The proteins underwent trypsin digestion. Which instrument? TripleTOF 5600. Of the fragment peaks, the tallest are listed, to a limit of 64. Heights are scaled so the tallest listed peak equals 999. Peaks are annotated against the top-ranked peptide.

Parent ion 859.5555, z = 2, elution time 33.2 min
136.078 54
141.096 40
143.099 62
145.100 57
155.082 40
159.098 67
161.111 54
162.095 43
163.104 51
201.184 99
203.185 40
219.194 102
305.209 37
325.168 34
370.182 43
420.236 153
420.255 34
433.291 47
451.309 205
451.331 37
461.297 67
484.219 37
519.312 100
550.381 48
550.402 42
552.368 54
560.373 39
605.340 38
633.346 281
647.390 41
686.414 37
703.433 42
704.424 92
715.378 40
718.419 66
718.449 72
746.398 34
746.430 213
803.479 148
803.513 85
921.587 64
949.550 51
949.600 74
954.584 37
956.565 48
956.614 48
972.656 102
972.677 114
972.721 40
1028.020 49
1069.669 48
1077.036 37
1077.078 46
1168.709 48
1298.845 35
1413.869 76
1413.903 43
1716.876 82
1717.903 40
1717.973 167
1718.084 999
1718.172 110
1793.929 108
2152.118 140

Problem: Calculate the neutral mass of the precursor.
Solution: The calculation (m/z − 1.00728) × 2 returns 1717.096 Da.

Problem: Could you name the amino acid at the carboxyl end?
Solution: Lysine (K).

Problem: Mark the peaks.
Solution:
- y1, 451.309
- y2, 550.381
- y6, 972.677
- y9, 1298.845
- b1, 420.236
- b2, 519.312
- b3, 633.346
- b4, 746.430
- b6, 956.565
- b7, 1069.669
- b8, 1168.709
- a3, 605.340
- parent, 1718.084
- cleaved tag, 305.209

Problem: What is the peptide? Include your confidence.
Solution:
1) [+304.2054]-DVNIPLIVVK[+304.2054] (confident, 99%)